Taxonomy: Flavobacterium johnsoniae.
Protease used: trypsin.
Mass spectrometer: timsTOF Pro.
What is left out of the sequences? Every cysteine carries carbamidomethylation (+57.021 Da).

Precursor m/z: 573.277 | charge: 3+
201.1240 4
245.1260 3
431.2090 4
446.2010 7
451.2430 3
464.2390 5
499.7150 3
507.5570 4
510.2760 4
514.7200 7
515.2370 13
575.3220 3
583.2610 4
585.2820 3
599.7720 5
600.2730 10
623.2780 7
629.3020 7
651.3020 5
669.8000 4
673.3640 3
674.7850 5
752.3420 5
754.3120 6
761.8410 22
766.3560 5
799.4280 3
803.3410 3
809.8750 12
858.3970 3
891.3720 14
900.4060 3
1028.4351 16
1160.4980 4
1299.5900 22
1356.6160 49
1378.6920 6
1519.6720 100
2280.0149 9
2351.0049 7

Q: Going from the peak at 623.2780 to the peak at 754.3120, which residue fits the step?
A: With a residue mass of 131.0405, methionine (M) matches the gap of 131.0340.

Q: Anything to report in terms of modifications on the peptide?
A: The answer is no.

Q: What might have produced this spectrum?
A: VVYGTGIHHMDFEGR, probability 99%

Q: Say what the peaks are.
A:
623.2780 y5
754.3120 y6
891.3720 y7
1028.4351 y8
514.7200 y8^2
599.7720 y10^2
1299.5900 y11
1356.6160 y12
1519.6720 y13
809.8750 y14^2
669.8000 y12-H2O^2